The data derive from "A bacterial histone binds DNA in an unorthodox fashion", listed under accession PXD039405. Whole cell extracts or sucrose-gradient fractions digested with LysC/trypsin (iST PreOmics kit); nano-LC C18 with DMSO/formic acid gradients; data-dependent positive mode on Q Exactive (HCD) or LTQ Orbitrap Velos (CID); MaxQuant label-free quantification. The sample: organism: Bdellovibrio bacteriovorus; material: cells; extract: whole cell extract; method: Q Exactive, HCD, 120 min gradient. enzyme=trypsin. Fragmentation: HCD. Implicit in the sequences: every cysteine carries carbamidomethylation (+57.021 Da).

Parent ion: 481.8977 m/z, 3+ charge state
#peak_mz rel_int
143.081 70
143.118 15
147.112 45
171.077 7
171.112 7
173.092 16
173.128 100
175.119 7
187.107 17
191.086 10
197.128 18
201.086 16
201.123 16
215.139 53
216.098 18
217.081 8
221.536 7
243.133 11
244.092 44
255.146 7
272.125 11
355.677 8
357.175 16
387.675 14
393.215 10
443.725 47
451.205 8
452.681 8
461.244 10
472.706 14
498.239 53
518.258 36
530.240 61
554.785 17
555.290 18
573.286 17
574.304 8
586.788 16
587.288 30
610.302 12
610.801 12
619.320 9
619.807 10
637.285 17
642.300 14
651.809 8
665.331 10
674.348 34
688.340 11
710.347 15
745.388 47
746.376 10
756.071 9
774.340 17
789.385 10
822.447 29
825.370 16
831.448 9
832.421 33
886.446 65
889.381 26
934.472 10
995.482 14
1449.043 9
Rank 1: AAELGLDHEDM(+15.99)VK, probability 99%
Modifications: oxidation on M11 | Molecular formula: C60H98N16O23S | Backbone bonds with an ion: 7 of 12 | Taxon: Bdellovibrio bacteriovorus | Precursor neutral mass: 1442.671 Da
What each peak is: 143.081 (b2); 147.112 (y1); 272.125 (b3); 355.677 (y6-64^2); 387.675 (y6^2); 393.215 (y3); 498.239 (y9-64^2); 530.240 (y9^2); 554.785 (y10-64^2); 555.290 (y10-64^2+i); 573.286 (y5-64); 586.788 (y10^2); 637.285 (y5); 642.300 (y11-18^2); 710.347 (y6-64); 774.340 (y6); 789.385 (b8-18); 825.370 (y7-64); 995.482 (y9-64)